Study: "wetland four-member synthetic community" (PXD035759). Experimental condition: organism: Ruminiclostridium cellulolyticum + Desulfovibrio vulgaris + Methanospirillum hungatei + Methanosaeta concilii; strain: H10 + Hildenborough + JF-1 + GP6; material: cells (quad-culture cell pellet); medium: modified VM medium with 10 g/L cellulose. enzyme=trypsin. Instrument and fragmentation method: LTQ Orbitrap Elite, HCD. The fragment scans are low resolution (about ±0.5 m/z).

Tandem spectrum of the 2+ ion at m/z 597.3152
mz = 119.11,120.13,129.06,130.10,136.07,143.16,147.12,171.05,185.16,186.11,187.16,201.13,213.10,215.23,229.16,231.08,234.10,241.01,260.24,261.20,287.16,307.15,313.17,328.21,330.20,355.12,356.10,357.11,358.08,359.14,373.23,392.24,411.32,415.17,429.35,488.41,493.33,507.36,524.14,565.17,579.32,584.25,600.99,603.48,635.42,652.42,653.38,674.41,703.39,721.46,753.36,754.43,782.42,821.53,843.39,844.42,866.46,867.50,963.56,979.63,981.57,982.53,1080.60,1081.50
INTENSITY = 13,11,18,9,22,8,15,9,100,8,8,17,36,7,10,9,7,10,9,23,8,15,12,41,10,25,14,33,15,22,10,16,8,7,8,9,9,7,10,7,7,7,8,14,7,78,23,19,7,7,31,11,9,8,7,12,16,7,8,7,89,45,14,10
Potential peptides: {"IVDLTPYMNK": "99%"}
PTMs: none
Formula: C54H88N12O16S
Precursor mass error: -0.3 ppm
Intensity explained: 56%
Cleavages seen: 8 of 9
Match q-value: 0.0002
Protein match: Extracellular solute-binding protein family 1 (Ccel_1133, B8HZZ0)
Residues: 133-142
Species: Ruminiclostridium cellulolyticum
Interpreted peaks:
147.12	y1
261.20	y2
392.24	y3
652.42	y5
753.36	y6
866.46	y7
981.57	y8
1080.60	y9
213.10	b2
328.21	b3
129.06	y1-H2O
635.42	y5-NH3
963.56	y8-H2O
185.16	a2
136.07	imm Y
653.38	y5 13C
754.43	y6 13C
867.50	y7 13C
982.53	y8 13C
1081.50	y9 13C